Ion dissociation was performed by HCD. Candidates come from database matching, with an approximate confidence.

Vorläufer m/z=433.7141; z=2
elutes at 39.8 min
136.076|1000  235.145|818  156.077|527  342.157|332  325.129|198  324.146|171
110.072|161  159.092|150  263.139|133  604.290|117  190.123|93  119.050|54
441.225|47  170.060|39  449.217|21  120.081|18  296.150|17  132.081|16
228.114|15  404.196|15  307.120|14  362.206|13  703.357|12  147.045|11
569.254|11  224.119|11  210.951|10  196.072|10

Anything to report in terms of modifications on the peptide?
Negative.

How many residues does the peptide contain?
6 residues long.

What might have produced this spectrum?
YVYVWH [99%]

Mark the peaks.
156.077,y_1
342.157,y_2
441.225,y_3
604.290,y_4
703.357,y_5
263.139,b_2
324.146,y_2-H2O
235.145,a_2
362.206,VYV internal
449.217,YVW internal
110.072,imm H
136.076,imm Y
159.092,imm W

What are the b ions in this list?
b2.

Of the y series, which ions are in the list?
y1, y2, y3, y4 and y5.

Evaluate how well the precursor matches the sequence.
Computed m/z 433.7134, giving +1.6 ppm error.

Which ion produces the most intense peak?
m/z 136.076 corresponds to imm Y, i.e. the immonium ion of tyrosine.